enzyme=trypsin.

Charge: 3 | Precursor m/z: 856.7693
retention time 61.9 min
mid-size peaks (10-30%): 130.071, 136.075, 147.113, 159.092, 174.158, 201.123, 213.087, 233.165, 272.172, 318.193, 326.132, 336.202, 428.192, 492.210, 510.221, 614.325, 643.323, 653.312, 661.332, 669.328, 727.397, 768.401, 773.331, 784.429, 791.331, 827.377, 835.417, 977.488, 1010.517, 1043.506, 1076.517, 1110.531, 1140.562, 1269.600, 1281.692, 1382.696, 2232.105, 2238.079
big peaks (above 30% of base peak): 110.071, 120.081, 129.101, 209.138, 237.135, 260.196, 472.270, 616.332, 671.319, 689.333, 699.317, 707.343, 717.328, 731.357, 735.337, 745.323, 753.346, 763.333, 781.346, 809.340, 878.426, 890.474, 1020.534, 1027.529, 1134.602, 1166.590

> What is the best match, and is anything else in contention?
HVVFGEVLEGM(ox)DIVHYIENVPR (confidence 0.99)

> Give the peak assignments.
110.07 is immonium H | 120.08 is immonium F | 136.08 is immonium Y | 209.14 is a2 | 237.14 is b2 | 272.17 is y2 | 318.19 is b3-H2O | 336.20 is b3 | 614.33 is y5 | 669.33 is b6 | 727.40 is y6 | 768.40 is b7 | 835.42 is y14-H2O 2+ | 890.47 is y7 | 1010.52 is b9 | 1027.53 is y8 | 1043.51 is y18 2+ | 1140.56 is b20-NH3 2+ | 1166.59 is y20 2+

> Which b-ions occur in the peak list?
b2, b3, b6, b7 and b9.

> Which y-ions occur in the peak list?
y2, y5, y6, y7, y8, y18 and y20.